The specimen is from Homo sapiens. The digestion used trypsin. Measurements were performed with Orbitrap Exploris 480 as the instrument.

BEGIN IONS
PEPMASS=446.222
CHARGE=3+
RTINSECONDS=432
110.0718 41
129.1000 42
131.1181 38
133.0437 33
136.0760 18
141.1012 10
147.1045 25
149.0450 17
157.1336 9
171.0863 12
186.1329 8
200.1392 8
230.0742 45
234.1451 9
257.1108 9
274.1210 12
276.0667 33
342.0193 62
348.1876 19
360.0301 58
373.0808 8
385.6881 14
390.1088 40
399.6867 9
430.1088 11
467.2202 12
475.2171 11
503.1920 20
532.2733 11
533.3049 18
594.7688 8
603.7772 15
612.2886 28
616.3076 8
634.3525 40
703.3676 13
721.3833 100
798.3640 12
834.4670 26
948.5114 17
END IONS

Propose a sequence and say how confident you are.
1. LC[Carbamidomethyl]DNLSTK[Carbamidomethyl]NSK (prob. 0.90)

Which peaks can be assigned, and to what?
imm(C(cam)) 133.0437, y2 234.1451, b2 274.1210, y3 348.1876, internal-C[Carbamidomethyl]DN 390.1088, b4 503.1920, y9²⁺ 532.2733, y4 533.3049, y10-NH3²⁺ 603.7772, y10²⁺ 612.2886, y5 634.3525, y6-H2O 703.3676, y6 721.3833, y7 834.4670, y8 948.5114